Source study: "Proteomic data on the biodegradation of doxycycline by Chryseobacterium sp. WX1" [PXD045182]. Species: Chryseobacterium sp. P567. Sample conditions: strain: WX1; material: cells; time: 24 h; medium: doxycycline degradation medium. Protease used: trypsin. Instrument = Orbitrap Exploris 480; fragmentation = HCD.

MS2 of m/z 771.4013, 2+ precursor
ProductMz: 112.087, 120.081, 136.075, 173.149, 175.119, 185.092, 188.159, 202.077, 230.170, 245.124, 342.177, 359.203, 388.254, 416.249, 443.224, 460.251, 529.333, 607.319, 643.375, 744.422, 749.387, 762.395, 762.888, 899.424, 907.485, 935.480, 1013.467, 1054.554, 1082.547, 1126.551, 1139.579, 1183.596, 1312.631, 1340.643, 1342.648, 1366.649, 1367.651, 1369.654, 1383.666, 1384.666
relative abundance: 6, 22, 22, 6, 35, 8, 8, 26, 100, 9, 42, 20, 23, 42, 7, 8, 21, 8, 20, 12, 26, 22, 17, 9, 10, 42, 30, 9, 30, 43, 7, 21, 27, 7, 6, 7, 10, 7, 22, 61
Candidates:
- [TMT6plex]-WLNEYFTPSR (very strong)
PTMs: a TMT 6/10/11-plex tag on the N-terminus; Formula: C70[13C]4H105N16[15N]O19; Calculated monoisotopic mass: 1540.7877 Da; Error: +0.2 ppm; Cleavages seen: 7 of 9; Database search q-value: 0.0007; Protein match: VWA domain-containing protein (EU348_11680, A0A411DND8); Position in protein: 781-790; Measured neutral mass: 1540.788 Da
Peak annotations:
intact tag 230.17
y(9) 1126.55
y(3)-17 342.18
b(5) 935.48
b(1) 416.25
y(1) 175.12
b(6) 1082.55
y(8) 1013.47
a(1) 388.25
imm Y 136.08
imm F 120.08
p-18(2+) 762.40
b(7) 1183.60
b(2) 529.33
b(3) 643.38
y(3) 359.20
p-17(2+) 762.89
a(5) 907.49
y(7) 899.42
a(6) 1054.55
y(2)-17 245.12
int(PS) 185.09
y(5) 607.32
y(4) 460.25
y(4)-17 443.22
imm R-17 112.09